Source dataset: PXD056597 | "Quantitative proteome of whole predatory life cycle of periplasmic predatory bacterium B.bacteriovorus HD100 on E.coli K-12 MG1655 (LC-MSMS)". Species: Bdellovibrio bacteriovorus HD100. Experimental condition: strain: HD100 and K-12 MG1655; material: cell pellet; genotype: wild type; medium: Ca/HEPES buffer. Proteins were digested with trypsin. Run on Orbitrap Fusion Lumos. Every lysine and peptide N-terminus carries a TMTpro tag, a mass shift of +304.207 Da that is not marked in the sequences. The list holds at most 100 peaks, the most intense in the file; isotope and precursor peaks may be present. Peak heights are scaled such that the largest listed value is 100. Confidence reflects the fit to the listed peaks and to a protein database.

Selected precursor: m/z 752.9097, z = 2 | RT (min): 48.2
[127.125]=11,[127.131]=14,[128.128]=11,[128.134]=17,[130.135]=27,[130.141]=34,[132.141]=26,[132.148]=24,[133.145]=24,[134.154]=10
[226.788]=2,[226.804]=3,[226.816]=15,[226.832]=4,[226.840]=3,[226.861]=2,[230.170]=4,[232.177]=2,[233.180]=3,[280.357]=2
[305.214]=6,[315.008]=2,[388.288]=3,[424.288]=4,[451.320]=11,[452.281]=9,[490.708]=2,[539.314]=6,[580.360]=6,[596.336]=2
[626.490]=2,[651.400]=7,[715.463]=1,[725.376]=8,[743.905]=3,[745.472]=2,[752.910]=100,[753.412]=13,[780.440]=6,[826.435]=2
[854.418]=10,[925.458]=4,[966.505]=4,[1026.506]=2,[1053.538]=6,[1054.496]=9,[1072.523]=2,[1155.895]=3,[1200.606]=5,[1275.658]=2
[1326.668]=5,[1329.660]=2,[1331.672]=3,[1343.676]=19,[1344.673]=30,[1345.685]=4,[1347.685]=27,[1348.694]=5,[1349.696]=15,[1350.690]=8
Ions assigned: 451.320 = y1, 580.360 = y2, 651.400 = y3, 780.440 = y4, 966.505 = y6, 1053.538 = y7, 452.281 = b1, 539.314 = b2, 596.336 = b3, 725.376 = b4, 854.418 = b5, 925.458 = b6, 1054.496 = b7, 424.288 = a1, 1026.506 = a7, 743.905 = p-H2O^2, 752.910 = p^2, 305.214 = intact tag, 127.125 = tag reporter, 127.131 = tag reporter, 128.128 = tag reporter, 128.134 = tag reporter, 130.135 = tag reporter, 130.141 = tag reporter, 132.141 = tag reporter, 132.148 = tag reporter, 133.145 = tag reporter, 134.154 = tag reporter, 753.412 = p^2 iso1
Proposed peptide: FSGEEAEK - 99%
Modifications: only the fixed ones
Elemental formula: C54[13C]14H107N11[15N]4O22
Calculated mass: 1503.8066 Da
Cleavages seen: 7 of 7
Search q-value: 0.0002
From protein: ABC transporter, ATP-binding protein (Bd1414, Q6MN48)
Taxon: Bdellovibrio bacteriovorus